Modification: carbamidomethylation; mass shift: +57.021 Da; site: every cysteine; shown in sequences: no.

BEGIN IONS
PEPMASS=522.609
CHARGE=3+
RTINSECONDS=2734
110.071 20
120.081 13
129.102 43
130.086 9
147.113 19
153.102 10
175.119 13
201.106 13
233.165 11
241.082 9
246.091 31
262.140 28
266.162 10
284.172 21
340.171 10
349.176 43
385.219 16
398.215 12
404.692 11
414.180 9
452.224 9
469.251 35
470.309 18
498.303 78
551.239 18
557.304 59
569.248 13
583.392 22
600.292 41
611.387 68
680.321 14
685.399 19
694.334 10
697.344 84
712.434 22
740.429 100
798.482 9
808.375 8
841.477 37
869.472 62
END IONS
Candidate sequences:
1. ERVIIEEPMANHK, probability 99%
Formula: C67H112N20O21S
Calculated monoisotopic mass: 1564.8032 Da
Intensity explained: 77%
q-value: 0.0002
Order not fixed by the main ion series: E1-V3
Ion assignments:
mz,ion
110.071,Imm-H
129.102,y1-H2O
130.086,y1-NH3
147.113,y1
266.162,y2-H2O
284.172,y2
349.176,y6 2+
385.219,b3
398.215,y3
404.692,y7-H2O 2+
414.180,int(PMAN)
452.224,y4-NH3
469.251,y4
470.309,a4
498.303,b4
551.239,int(PMANH)
583.392,a5
600.292,y5
611.387,b5
680.321,y6-NH3
697.344,y6
712.434,a6
740.429,b6
808.375,y7-H2O
841.477,a7
869.472,b7

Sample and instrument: Proteins were digested with trypsin. Peptides were fragmented with HCD and the spectra were recorded on Orbitrap Exploris 480.